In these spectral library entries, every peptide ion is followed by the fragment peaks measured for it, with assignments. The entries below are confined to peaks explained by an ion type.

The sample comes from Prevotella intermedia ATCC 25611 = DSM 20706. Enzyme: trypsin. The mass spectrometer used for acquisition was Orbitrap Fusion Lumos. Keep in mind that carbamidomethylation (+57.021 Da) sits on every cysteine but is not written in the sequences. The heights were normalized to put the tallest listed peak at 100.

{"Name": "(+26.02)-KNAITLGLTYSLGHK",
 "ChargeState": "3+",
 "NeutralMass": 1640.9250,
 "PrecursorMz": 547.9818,
 "moz": [110.071, 127.122, 129.102, 130.085, 136.075, 143.117, 147.112, 155.117, 171.112, 187.144, 195.087, 197.128, 215.138, 237.123, 254.150, 265.117, 266.160, 268.663, 272.160, 277.668, 284.171, 325.205, 340.198, 341.193, 352.689, 362.720, 394.208, 395.203, 403.213, 425.286, 436.256, 453.281, 454.278, 460.782, 469.788, 479.261, 523.299, 536.318, 537.306, 541.309, 554.329, 639.422, 649.402, 667.414, 686.360, 696.440, 704.372, 706.425, 707.410, 724.435, 787.406, 805.420, 820.498, 837.517, 918.504, 920.551, 938.567, 957.516, 975.525],
 "intensity": [21, 5, 19, 7, 66, 13, 20, 18, 7, 10, 15, 6, 10, 29, 6, 7, 10, 7, 9, 5, 21, 9, 15, 28, 16, 11, 6, 9, 23, 9, 12, 21, 25, 7, 10, 7, 12, 34, 18, 92, 46, 5, 7, 13, 13, 10, 90, 11, 28, 83, 8, 100, 7, 22, 12, 11, 6, 9, 37],
 "ann": ["Imm-H", "a1", "y1-H2O", "y1-NH3", "Imm-Y", "internal-LG-CO", "y1", "b1", "internal-LG", "internal-IT-CO", "internal-GH", "internal-IT-H2O", "internal-IT", "internal-TY-CO", "internal-TLG-H2O", "internal-TY", "y2-H2O", "b5-H2O(2+)", "internal-TLG", "b5(2+)", "y2", "b6-H2O(2+)", "b3", "y3", "y6(2+)", "b7(2+)", "y7-H2O(2+)", "internal-SLGH", "y7(2+)", "a4", "b4-NH3", "b4", "y4", "b9-H2O(2+)", "b9(2+)", "y9-H2O(2+)", "y5-H2O", "b5-H2O", "b5-NH3", "y5", "b5", "a6", "b6-H2O", "b6", "y6-H2O", "a7", "y6", "b7-H2O", "b7-NH3", "b7", "y7-H2O", "y7", "b8-NH3", "b8", "y8", "b9-H2O", "b9", "y9-H2O", "y9"]}
Confidence in the match: very likely, 90%